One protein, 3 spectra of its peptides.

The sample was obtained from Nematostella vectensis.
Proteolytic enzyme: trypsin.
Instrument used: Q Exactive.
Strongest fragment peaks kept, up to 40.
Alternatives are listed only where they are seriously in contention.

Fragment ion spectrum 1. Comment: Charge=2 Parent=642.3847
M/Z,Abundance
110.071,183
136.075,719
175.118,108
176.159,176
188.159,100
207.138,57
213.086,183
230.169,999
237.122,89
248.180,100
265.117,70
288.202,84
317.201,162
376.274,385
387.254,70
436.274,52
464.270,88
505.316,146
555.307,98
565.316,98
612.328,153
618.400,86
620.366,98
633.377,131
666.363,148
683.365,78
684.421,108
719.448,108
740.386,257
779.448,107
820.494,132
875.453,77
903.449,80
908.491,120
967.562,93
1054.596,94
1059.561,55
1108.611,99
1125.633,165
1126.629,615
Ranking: {"[+229.1629]-SFTTIEK[+229.1629]": "99%"}
Identified fragments: 376.274 = y1 | 505.316 = y2 | 618.400 = y3 | 719.448 = y4 | 820.494 = y5 | 967.562 = y6 | 317.201 = b1 | 464.270 = b2 | 565.316 = b3 | 666.363 = b4 | 779.448 = b5 | 908.491 = b6 | 436.274 = a2 | 633.377 = parent-H2O++ | 230.169 = intact tag

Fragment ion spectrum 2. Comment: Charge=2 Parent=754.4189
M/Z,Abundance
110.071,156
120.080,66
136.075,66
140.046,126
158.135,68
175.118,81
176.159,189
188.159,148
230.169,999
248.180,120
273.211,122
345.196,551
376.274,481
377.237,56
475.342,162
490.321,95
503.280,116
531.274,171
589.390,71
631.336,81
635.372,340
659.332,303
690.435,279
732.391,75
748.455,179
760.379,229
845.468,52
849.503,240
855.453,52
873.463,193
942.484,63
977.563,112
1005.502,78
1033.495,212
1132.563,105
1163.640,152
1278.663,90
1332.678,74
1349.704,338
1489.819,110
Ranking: {"[+229.1629]-DWQTLC[+57.0215]VK[+229.1629]": "99%"}
Identified fragments: 376.274 = y1 | 475.342 = y2 | 635.372 = y3 | 748.455 = y4 | 849.503 = y5 | 977.563 = y6 | 1163.640 = y7 | 345.196 = b1 | 531.274 = b2 | 659.332 = b3 | 760.379 = b4 | 873.463 = b5 | 1033.495 = b6 | 1132.563 = b7 | 855.453 = b5-H2O | 503.280 = a2 | 631.336 = a3 | 845.468 = a5 | 1005.502 = a6 | 230.169 = intact tag

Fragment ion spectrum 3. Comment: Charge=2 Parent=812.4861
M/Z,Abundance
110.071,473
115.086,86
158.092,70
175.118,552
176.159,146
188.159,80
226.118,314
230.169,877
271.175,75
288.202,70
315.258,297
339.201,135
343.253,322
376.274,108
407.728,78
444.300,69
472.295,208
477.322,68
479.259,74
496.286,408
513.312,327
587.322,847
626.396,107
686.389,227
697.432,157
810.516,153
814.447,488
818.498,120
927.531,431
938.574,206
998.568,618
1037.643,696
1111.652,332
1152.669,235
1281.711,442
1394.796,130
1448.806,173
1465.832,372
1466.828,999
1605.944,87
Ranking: {"[+229.1629]-IEDVQLALPQLR": "99%"}
Identified fragments: 175.118 = y1 | 288.202 = y2 | 513.312 = y4 | 626.396 = y5 | 697.432 = y6 | 810.516 = y7 | 938.574 = y8 | 1037.643 = y9 | 1152.669 = y10 | 1281.711 = y11 | 343.253 = b1 | 472.295 = b2 | 587.322 = b3 | 686.389 = b4 | 814.447 = b5 | 927.531 = b6 | 998.568 = b7 | 1111.652 = b8 | 158.092 = y1-NH3 | 271.175 = y2-NH3 | 496.286 = y4-NH3 | 315.258 = a1 | 444.300 = a2 | 226.118 = int(PQ) | 339.201 = int(LPQ) | 230.169 = intact tag

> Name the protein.
Calponin-homology (CH) domain-containing protein (NEMVEDRAFT_v1g211305, A7SF38).